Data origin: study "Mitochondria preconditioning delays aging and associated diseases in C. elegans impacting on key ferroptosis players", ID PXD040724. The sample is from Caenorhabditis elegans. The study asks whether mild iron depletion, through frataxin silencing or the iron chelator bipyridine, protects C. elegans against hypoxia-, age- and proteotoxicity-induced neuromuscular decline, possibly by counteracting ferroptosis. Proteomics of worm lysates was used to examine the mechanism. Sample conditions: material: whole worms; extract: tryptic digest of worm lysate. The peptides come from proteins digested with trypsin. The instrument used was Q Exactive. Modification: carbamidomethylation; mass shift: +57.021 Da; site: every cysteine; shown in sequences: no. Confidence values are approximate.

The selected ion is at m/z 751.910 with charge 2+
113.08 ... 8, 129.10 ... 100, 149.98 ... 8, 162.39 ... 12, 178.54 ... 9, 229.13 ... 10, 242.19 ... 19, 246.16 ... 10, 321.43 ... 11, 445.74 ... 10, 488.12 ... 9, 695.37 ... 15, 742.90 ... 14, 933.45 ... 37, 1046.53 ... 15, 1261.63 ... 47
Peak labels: 246.16 is y2 +AR, 933.45 is y8, 1046.53 is y9 +L, 1261.63 is y11 +SQ, 695.37 is y12^2 +K, 242.19 is b2 +LK, 229.13 is y2-NH3, 742.90 is parent-H2O^2
Shortlist:
* LKSQLTSQLEEAR (0.90)
Modified residues: none | Calculated mass: 1501.8100 Da | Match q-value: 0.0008 | Species: Caenorhabditis elegans | Neutral mass: 1501.805 Da | Stretches of unproven order: S3-Q4, T6-E11, A12-R13